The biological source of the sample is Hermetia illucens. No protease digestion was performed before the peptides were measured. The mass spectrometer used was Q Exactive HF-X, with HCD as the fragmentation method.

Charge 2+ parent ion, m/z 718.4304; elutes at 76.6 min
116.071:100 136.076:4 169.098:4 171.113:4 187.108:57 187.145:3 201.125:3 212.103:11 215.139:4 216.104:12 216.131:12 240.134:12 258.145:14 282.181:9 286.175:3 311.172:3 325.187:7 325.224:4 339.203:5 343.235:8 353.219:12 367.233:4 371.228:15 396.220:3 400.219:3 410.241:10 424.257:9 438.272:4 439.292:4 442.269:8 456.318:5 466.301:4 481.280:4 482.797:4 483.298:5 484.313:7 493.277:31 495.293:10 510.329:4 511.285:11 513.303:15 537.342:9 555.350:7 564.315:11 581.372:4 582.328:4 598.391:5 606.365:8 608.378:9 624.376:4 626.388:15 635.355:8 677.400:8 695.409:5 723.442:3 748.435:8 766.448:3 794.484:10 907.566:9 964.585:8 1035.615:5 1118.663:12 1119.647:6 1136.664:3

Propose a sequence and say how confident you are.
1) IGSLLAAPALGATIAP, 0.99

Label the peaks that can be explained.
116.071  y1
169.098  y2-18
171.113  b2
187.108  y2
187.145  internal-TI-28
201.125  internal-SL
215.139  internal-TI
240.134  b3-18
258.145  b3
282.181  y3-18
286.175  internal-ATI
311.172  internal-AAPA
339.203  internal-PALG
343.235  a4
353.219  b4-18
371.228  b4
410.241  internal-PALGA
456.318  a5
466.301  b5-18
484.313  b5
511.285  y6-18
537.342  b6-18
555.350  b6
598.391  a7
608.378  b7-18
624.376  y7-18
626.388  b7
695.409  y8-18
723.442  b8
794.484  b9
907.566  b10
964.585  b11
1035.615  b12
1118.663  b13-18
1136.664  b13

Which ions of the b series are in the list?
b2, b3, b4, b5, b6, b7, b8, b9, b10, b11, b12 and b13.

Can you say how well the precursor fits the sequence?
Compared with the calculated m/z (718.4296), the error amounts to +1.1 ppm.

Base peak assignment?
Ion: y1. m/z: 116.071. Corresponds to the last residue (P), charge 1+.

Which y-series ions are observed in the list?
y1 and y2.